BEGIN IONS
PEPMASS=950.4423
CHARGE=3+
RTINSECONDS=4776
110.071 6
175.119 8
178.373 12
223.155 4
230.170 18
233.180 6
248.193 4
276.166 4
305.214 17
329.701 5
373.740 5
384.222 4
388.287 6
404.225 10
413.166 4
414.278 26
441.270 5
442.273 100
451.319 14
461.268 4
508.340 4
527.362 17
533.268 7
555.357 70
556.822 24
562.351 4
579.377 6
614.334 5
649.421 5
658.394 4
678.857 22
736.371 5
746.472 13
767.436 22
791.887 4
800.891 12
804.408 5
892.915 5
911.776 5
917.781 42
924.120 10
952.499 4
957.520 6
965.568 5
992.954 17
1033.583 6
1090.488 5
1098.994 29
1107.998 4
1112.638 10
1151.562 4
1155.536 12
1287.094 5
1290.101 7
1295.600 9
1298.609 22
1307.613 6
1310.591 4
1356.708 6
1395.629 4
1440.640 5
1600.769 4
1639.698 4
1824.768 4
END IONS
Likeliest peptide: [TMTpro]-HLPDAES[Phospho]DEDEDFK[TMTpro]EQTR 0.99
Elemental formula: C105[13C]14H184N27[15N]4O47P
Calculated mass: 2848.3050 Da
Intensity explained: 70%
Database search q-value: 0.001
Taxon: Mus musculus
Precursor neutral mass: 2848.305 Da
Explained peaks: 110.071: imm. H, 175.119: y1, 276.166: y2, 305.214: cleaved tag, 384.222: b4++, 404.225: y3, 413.166: internal-PDAE, 414.278: a1, 442.273: b1, 527.362: a2, 533.268: y4, 555.357: b2, 556.822: y6++, 562.351: internal-K[TMTpro]E, 614.334: y7++, 678.857: y8++, 736.371: y9++, 767.436: b4, 791.887: y10-H2O++, 800.891: y10++, 892.915: y12-H3PO4++, 917.781: precursor-H3PO4+++, 965.568: y5, 992.954: y14-H3PO4++, 1098.994: y16-H3PO4++, 1112.638: y6, 1151.562: b8-H3PO4, 1155.536: y17-H3PO4++, 1356.708: y8, 1395.629: b10-H3PO4, 1600.769: y10, 1639.698: b12-H3PO4

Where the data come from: Species of origin: Mus musculus. enzyme=trypsin. Acquired on Orbitrap Fusion Lumos with HCD.